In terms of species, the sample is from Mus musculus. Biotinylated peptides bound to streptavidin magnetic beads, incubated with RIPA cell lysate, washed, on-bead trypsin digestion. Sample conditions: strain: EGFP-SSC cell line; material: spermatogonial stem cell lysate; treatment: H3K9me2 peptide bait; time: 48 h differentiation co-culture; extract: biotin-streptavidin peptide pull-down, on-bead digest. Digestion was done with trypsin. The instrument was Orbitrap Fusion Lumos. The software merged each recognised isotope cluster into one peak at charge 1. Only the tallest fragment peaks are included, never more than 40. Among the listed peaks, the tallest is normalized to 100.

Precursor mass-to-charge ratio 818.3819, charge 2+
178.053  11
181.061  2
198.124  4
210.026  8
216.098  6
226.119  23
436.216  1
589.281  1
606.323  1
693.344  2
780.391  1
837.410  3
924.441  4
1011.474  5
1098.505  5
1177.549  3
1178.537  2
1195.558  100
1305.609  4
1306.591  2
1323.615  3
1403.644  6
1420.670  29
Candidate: SQPQPSSSGSSGLSSSR (high)
Modifications: none | Error: -0.2 ppm | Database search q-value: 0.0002
Fragment matches: 198.12 (QP-CO internal) | 216.10 (b2) | 226.12 (QP internal) | 436.22 (y4) | 589.28 (y13-H2O^2) | 606.32 (y6) | 780.39 (y8) | 837.41 (y9) | 924.44 (y10) | 1011.47 (y11) | 1098.51 (y12) | 1177.55 (y13-H2O) | 1178.54 (y13-NH3) | 1195.56 (y13) | 1305.61 (y14-H2O) | 1306.59 (y14-NH3) | 1323.62 (y14) | 1403.64 (y15-NH3) | 1420.67 (y15)